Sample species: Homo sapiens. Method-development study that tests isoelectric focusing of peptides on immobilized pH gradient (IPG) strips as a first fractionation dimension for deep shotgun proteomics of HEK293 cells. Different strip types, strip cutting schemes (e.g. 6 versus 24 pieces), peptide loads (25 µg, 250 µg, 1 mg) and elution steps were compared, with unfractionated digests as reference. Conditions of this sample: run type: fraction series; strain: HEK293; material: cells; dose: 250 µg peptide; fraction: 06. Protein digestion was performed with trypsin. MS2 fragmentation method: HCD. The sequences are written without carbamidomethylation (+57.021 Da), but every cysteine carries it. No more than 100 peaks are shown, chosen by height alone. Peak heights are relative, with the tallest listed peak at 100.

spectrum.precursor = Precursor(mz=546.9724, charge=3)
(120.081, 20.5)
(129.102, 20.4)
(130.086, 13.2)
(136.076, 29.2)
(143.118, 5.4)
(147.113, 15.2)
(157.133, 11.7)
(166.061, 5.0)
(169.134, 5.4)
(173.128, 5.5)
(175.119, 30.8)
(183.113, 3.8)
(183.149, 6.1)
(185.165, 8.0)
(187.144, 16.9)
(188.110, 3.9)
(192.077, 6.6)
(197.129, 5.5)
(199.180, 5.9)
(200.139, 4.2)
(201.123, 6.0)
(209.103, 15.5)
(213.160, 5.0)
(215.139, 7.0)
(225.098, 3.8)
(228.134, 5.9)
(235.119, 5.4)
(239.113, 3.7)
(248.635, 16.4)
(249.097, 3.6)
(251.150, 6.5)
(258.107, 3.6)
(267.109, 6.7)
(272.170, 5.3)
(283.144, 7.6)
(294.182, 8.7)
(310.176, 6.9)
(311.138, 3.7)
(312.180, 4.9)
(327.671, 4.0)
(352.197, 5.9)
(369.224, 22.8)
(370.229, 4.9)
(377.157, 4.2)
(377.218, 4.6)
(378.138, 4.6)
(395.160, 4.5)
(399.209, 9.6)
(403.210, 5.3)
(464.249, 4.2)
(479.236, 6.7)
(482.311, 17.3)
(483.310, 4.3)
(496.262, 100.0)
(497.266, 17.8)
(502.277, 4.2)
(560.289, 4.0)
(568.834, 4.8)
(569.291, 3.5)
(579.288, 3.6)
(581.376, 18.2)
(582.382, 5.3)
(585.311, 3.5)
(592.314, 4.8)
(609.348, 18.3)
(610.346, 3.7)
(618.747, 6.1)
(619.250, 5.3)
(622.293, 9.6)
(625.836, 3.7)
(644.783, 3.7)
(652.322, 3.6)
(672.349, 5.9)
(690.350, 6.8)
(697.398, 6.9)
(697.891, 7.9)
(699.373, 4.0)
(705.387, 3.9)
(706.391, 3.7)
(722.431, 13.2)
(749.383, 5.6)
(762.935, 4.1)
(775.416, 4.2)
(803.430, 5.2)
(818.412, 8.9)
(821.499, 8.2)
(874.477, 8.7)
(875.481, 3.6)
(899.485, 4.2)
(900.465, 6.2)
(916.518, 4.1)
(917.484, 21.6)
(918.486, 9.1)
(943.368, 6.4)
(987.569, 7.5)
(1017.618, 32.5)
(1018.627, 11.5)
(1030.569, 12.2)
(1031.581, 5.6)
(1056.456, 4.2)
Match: [Carbamyl]-AIQEHPVVLLPSHR 99%
PTMs: carbamylation on the N-terminus; Molecular formula: C73H119N23O20; Calculated mass: 1637.9002 Da; Precursor error: -2.9 ppm; Explained intensity: 47%; From protein: Dihydroxyacetone phosphate acyltransferase (GNPAT, O15228); Observed mass: 1637.895 Da
Assigned peaks:
internal-PV-CO 169.134
y1 175.119
internal-VL-CO 185.165
internal-PV 197.129
a2 200.139
internal-VL 213.160
internal-SH 225.098
b2 228.134
internal-HP 235.119
internal-EH-CO 239.113
y4²⁺ 248.635
internal-EH-H2O 249.097
internal-QE 258.107
internal-EH 267.109
y2 312.180
y3 399.209
y4-NH3 479.236
y4 496.262
y4 13C 497.266
y10-H2O²⁺ 568.834
y5-NH3 592.314
y5 609.348
y5 13C 610.346
b5 622.293
y6 722.431
y13²⁺ 762.935
b7 818.412
y7 821.499
b8-NH3 900.465
b8 917.484
b8 13C 918.486
y9 1017.618
y9 13C 1018.627
b9 1030.569
b9 13C 1031.581